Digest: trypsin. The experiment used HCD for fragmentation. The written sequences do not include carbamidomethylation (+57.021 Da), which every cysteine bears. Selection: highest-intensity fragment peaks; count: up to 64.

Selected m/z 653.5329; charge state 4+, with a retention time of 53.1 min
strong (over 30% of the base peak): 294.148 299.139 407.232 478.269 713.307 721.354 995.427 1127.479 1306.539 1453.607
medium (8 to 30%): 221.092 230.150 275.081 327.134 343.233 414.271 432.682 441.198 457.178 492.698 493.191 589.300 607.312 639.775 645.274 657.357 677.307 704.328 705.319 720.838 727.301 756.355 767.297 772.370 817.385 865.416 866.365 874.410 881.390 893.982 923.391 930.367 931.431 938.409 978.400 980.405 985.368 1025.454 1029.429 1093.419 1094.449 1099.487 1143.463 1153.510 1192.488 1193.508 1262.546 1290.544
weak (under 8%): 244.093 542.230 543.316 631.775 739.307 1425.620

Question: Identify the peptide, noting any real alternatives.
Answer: YYSSEYHYVGGFYGGCNEALM(ox)K (confidence 99%)

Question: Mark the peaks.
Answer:
ion	m/z
a2	299.139
y6	721.354
y2	294.148
y4	478.269
y9	995.427
b11	1306.539
y3	407.232
b12	1453.607
y8	938.409
b2	327.134
y6-CH4SO	657.357
y5	607.312
y9-CH4SO	931.431
y7	881.390
y7++	441.198
y4-CH4SO	414.271
b12++	727.301
y8-CH4SO	874.410
b9	1192.488
b8	1093.419
y6-NH3	704.328
internal CN	275.081
b7	930.367
y9-NH3	978.400
y3-CH4SO	343.233
y7-CH4SO	817.385
y5-H2O	589.300
y2-CH4SO	230.150
internal YG	221.092
y7-NH3++	432.682
internal NE	244.093
a12	1425.620
y5-CH4SO	543.316